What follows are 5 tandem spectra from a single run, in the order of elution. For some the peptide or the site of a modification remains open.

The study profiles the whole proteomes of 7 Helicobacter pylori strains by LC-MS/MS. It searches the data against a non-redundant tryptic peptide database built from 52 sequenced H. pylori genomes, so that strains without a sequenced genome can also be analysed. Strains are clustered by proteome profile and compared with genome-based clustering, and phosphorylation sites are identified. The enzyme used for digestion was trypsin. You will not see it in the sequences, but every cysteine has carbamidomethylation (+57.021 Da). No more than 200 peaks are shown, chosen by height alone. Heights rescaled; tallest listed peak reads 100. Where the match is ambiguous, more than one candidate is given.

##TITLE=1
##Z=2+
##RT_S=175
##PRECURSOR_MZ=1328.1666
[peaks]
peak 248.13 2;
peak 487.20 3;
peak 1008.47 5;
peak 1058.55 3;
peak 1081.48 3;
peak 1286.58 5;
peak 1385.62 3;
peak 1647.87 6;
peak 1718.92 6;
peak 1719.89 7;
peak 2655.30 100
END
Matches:
1. DLEEIEAHAYDVVLNGVELGGGSIR, probability 0.45
2. DIEEIEAHAYDVVLNGVELGGGSIR, probability 0.45
Assignments (first sequence):
1647.87 → y16
1718.92 → y17
1008.47 → b9
1286.58 → b11
1058.55 → y11
1385.62 → b12
487.20 → b4

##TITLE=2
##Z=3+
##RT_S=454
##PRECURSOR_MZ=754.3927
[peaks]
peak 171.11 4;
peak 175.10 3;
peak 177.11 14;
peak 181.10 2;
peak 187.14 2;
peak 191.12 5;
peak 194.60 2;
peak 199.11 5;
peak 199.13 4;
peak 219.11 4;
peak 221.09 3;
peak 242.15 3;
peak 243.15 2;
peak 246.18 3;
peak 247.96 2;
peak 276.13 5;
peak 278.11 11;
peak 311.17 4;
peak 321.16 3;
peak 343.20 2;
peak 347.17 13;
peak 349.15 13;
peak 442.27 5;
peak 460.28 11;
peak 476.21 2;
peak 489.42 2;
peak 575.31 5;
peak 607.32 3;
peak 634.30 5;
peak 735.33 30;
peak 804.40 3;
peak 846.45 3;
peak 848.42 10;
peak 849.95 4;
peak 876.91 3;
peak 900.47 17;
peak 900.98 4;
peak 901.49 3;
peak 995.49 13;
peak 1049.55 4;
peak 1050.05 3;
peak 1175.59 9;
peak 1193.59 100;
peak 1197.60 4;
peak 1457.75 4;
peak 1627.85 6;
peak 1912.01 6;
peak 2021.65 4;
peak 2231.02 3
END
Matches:
1. YGGAITAGLFLNEFIRDEFK, probability 0.90
Chemical formula: C106H157N25O30
From protein: Cytosol aminopeptidase (pepA, O25294)
Order not shown by the fragments: T6-A7, G8-L11, N12-K20
Assignments:
900.47 → y15²⁺
349.15 → b4
278.11 → b3
1627.85 → y13
900.98 → y15²⁺ 13C
1049.55 → y19²⁺
1197.60 → y9
221.09 → b2
321.16 → a4
1050.05 → y19²⁺ 13C

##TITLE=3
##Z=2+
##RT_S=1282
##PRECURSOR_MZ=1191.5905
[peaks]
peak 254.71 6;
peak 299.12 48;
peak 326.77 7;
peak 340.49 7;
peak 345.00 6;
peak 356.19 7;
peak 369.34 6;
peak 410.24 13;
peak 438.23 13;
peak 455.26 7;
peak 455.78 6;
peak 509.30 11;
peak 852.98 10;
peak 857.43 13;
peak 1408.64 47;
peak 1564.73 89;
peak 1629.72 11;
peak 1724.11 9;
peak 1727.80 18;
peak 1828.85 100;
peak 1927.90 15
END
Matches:
1. VGANLVTYGVGTDFLYNFFER, probability 0.90
Chemical formula: C112H160N26O32
Order not shown by the fragments: V1-L5, G9-V10, G11-R21
Assignments:
1828.85 → y15
1564.73 → y13
1408.64 → y11
1727.80 → y14
1927.90 → y16
438.23 → b5-NH3
857.43 → b9-H2O
455.26 → b5
356.19 → int(GANL)

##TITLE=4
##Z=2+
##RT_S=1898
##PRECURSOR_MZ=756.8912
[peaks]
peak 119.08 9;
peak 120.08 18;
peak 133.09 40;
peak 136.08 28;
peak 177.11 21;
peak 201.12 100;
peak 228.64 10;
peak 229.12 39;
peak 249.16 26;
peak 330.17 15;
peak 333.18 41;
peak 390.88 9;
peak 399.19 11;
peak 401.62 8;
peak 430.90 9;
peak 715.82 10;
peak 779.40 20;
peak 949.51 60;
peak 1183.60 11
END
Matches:
1. DLTSFGLWFLGEK, probability 0.90
Chemical formula: C73H105N15O20
From protein: Transcription-repair-coupling factor (mfd, O26066)
Order not shown by the fragments: D1-L2, S4-F5, G6-L7, W8-L10, G11-K13
Assignments:
201.12 → a2
949.51 → y8
333.18 → y3
229.12 → b2
779.40 → y6
120.08 → imm(F)
330.17 → b3
1183.60 → y10
399.19 → b4-H2O

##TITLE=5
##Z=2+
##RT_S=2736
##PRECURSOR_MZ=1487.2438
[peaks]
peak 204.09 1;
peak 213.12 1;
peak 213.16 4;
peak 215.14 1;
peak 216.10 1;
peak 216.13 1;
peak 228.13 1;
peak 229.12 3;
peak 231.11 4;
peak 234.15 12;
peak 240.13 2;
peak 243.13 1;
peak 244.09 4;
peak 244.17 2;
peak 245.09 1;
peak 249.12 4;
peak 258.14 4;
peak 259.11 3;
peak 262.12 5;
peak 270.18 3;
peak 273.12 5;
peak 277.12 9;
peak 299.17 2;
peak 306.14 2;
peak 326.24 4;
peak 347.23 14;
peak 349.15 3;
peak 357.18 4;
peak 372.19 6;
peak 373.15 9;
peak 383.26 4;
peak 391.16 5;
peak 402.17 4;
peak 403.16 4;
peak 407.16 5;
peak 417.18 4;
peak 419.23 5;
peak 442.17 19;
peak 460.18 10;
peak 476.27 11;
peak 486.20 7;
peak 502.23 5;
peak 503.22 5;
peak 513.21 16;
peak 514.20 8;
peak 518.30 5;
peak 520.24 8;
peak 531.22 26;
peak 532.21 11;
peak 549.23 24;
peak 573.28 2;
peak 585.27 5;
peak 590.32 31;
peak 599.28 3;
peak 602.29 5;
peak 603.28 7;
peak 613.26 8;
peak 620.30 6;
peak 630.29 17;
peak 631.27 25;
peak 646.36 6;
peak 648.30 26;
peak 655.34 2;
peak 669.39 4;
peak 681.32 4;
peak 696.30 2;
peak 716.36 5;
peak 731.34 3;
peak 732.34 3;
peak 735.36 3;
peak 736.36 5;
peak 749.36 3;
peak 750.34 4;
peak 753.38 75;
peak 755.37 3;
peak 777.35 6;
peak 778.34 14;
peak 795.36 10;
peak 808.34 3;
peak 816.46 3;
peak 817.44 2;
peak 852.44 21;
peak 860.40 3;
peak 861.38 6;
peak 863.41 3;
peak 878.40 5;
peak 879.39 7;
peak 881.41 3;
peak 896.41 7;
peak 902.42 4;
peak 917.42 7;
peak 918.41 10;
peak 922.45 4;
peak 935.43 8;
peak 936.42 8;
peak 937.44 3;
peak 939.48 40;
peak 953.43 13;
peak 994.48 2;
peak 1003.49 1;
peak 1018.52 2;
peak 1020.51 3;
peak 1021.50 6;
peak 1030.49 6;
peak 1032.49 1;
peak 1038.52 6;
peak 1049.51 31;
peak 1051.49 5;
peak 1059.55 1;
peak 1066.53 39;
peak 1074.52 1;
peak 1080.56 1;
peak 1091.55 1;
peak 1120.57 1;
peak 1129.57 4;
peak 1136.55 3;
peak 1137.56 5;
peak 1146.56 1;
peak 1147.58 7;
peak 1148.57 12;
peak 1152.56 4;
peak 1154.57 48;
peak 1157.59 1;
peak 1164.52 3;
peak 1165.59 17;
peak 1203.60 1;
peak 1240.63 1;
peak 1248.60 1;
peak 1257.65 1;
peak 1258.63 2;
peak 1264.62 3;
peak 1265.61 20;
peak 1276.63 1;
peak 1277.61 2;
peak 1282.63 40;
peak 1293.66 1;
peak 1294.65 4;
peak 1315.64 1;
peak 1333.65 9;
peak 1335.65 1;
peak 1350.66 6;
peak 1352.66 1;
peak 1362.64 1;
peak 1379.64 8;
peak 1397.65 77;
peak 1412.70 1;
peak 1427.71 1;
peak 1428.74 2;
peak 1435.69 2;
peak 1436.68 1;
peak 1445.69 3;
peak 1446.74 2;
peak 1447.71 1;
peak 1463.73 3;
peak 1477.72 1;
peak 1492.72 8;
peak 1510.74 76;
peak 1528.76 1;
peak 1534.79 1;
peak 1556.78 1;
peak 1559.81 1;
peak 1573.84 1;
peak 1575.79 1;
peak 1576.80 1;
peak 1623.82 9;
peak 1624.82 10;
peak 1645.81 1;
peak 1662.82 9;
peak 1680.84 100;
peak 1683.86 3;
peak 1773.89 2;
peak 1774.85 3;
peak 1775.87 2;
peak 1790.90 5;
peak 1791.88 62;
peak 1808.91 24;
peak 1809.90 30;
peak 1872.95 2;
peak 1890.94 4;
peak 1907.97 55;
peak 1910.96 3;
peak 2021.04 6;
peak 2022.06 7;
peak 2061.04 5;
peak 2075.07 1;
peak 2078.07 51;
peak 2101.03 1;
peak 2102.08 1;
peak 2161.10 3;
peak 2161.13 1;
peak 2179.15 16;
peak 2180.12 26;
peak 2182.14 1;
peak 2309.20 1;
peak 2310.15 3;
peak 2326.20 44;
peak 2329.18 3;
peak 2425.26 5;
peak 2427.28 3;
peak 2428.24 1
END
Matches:
1. EFNSAVFTGLVQGIIDQSQSVYNELSK, probability 0.99
Chemical formula: C132H205N33O45
Order not shown by the fragments: E1-F2, S4-A5, S18-Q19, S26-K27
Assignments:
1680.84 → y15
1397.65 → y12
1510.74 → y13
753.38 → y6
1791.88 → y16-NH3
1907.97 → y17
2078.07 → y19
1154.57 → y10
2326.20 → y21
1282.63 → y11
939.48 → y8
1066.53 → b10
590.32 → y5
531.22 → b5-H2O
648.30 → b6
631.27 → b6-NH3
1808.91 → y16
549.23 → b5
852.44 → y7
1265.61 → y11-NH3
630.29 → b6-H2O
1165.59 → b11
778.34 → b7-NH3
347.23 → y3
953.43 → b9
234.15 → y2
1148.57 → b11-NH3
532.21 → b5-NH3
476.27 → y4
460.18 → b4-H2O
1624.82 → y14 13C
795.36 → b7
277.12 → b2
1333.65 → b13-NH3
1662.82 → y15-H2O
1623.82 → y14
373.15 → b3-H2O
1492.72 → y13-H2O
1379.64 → y12-H2O
935.43 → b9-H2O
936.42 → b9-NH3
520.24 → int(YNEL)
1147.58 → b11-H2O
896.41 → b8
879.39 → b8-NH3
1038.52 → a10
1350.66 → b13
620.30 → a6
777.35 → b7-H2O
2021.04 → y18
372.19 → int(NSAV)
878.40 → b8-H2O
1790.90 → y16-H2O
273.12 → int(NSA)
262.12 → int(FN)
2425.26 → y22
419.23 → int(AVFT)
2061.04 → y19-NH3
391.16 → b3
407.16 → int(YNE)
357.18 → int(IDQ)
244.09 → int(DQ)
249.12 → a2
1890.94 → y17-NH3
213.16 → int(LV)
922.45 → y8-NH3
258.14 → int(SAV)
259.11 → b2-H2O
735.36 → y6-H2O
2161.10 → y20-H2O
1264.62 → y11-H2O
229.12 → int(ID)
349.15 → int(FNS)
1136.55 → y10-H2O
270.18 → int(GLV)
573.28 → y5-NH3
1446.74 → b14-NH3
306.14 → int(FTG)
240.13 → int(SAV-H2O)
299.17 → int(QGI)
1276.63 → b12-NH3
228.13 → int(VQ)
216.13 → y2-H2O
216.10 → int(QS)
1559.81 → b15-NH3
243.13 → int(EL)
215.14 → int(EL-CO)
245.09 → int(DQ) 13C